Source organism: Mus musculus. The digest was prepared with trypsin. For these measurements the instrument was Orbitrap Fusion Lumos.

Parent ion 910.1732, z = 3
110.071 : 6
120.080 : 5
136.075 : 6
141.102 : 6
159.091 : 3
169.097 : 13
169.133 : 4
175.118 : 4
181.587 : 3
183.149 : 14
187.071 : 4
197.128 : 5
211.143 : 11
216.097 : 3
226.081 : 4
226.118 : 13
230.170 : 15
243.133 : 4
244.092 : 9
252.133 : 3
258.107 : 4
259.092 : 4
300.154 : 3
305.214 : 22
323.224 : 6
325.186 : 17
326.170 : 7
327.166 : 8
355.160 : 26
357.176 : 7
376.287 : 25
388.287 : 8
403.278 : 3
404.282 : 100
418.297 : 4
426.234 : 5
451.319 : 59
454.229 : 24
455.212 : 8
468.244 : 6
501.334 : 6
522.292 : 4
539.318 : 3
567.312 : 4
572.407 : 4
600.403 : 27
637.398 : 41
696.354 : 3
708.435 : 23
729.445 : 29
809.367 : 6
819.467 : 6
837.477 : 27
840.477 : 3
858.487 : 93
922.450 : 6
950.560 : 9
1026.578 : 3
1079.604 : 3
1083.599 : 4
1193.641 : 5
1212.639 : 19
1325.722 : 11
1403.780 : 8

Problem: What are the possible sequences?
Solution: (+304.21)-VPVEEPAGELPLNEIEAWK(+304.21)
Est. probability: 99%

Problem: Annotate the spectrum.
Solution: y1 451.319; y2 637.398; y3 708.435; y4 837.477; y5 950.560; y6 1079.604; y7 1193.641; y9 1403.780; b1 404.282; b2 501.334; b3 600.403; b4 729.445; b5 858.487; b7 1026.578; b8 1083.599; b9 1212.639; b10 1325.722; y4-H2O 819.467; b5-H2O 840.477; a1 376.287; a3 572.407; int. PA-CO 141.102; int. PA 169.097; int. PV-CO 169.133; int. LP-CO 183.149; int. GE 187.071; int. PV 197.128; int. LP 211.143; int. NE-CO 216.097; int. NE-H2O 226.081; int. PAG 226.118; int. EL 243.133; int. NE 244.092; int. AGE 258.107; int. EE 259.092; int. GEL 300.154; int. PLN 325.186; int. PVE 326.170; int. EPAG 355.160; int. LNE 357.176; int. PLNE 454.229; int. PVEE 455.212; int. PAGEL 468.244; int. PLNEI 567.312; int. PLNEIE 696.354; W immonium 159.091; cleaved tag 305.214

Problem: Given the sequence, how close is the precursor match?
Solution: Calc. m/z 910.1733, error -0.1 ppm.

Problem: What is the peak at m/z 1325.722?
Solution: What appears at m/z 1325.722 is b10, namely the first 10 residues (VPVEEPAGEL), charge 1+.

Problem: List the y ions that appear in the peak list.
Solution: y1, y2, y3, y4, y5, y6, y7 and y9.